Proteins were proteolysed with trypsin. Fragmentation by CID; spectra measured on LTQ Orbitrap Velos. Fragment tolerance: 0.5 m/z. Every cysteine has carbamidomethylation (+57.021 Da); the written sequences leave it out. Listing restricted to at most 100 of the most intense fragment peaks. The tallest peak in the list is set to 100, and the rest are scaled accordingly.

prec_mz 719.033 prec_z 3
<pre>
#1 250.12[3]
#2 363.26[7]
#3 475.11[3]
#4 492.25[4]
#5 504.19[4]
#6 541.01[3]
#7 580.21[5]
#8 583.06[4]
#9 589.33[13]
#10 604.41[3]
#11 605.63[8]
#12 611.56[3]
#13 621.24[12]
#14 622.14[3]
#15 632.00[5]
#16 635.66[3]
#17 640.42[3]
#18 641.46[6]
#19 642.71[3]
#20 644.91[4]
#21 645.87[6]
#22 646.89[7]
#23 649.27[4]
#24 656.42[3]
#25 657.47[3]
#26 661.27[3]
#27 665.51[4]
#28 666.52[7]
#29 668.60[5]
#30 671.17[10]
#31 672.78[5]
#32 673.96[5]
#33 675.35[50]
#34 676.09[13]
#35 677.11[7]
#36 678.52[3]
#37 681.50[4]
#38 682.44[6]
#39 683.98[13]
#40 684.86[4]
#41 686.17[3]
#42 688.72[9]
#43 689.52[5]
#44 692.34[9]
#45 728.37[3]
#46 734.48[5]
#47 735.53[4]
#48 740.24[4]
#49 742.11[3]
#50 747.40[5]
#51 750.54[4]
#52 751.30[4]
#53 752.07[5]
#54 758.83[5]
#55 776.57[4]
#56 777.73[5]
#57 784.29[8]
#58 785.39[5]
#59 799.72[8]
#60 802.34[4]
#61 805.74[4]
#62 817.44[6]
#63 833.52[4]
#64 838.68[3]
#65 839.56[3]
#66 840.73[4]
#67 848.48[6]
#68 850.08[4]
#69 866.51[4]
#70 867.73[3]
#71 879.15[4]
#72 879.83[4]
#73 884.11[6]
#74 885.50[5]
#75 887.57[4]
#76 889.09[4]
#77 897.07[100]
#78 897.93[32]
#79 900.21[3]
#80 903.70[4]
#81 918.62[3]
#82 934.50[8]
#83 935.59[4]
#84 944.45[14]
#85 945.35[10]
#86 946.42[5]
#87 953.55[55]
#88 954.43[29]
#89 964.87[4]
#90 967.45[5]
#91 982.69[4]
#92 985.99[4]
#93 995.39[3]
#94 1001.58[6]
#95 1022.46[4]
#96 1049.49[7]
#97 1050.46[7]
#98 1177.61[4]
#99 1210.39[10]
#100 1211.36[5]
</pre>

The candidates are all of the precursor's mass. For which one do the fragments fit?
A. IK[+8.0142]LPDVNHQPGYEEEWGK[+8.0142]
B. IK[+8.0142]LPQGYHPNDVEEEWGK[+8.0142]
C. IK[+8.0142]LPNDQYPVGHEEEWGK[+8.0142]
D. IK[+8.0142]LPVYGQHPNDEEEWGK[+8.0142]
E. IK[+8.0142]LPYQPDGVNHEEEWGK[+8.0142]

Choose B, IK[+8.0142]LPQGYHPNDVEEEWGK[+8.0142].

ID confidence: 0.99
Peak identities:
- b2, 250.12
- b3, 363.26
- y17-H2O+++, 675.35
- y15++, 897.07
- y16-H2O++, 944.45
- y16++, 953.55
- y10, 1210.39
- y10 isotope, 1211.36